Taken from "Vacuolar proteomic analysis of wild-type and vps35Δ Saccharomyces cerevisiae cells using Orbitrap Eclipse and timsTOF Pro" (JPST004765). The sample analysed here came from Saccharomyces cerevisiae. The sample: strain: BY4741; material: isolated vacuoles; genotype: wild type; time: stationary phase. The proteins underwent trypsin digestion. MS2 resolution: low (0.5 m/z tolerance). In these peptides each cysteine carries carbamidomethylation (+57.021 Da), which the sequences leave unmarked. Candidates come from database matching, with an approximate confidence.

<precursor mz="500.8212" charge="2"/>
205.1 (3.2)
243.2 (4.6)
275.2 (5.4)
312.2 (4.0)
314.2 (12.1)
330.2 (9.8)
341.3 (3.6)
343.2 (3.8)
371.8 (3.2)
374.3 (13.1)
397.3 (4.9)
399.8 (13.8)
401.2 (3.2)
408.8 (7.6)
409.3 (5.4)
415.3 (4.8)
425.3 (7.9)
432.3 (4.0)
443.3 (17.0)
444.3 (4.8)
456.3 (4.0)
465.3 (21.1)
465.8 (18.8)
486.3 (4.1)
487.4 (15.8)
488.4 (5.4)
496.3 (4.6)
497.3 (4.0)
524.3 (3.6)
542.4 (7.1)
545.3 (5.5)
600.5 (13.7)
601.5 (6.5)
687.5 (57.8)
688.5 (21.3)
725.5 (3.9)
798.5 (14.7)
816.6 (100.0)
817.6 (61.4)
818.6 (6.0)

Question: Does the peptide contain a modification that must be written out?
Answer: No, there is none to report.

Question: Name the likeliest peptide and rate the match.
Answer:
#1 ALESILVKK | 0.99

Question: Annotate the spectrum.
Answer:
ion	m/z
y2	275.2
y3	374.3
y4	487.4
y5	600.5
y6	687.5
y7	816.6
y7^2+	408.8
y8^2+	465.3
b3	314.2
b4	401.2
y7-H2O	798.5
y7-H2O^2+	399.8
b5-H2O	496.3
a5	486.3
y4 M+1	488.4
y5 M+1	601.5
y6 M+1	688.5
y7 M+1	817.6

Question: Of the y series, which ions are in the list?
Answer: y2, y3, y4, y5, y6, y7 and y8.

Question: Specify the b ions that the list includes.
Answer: b3 and b4.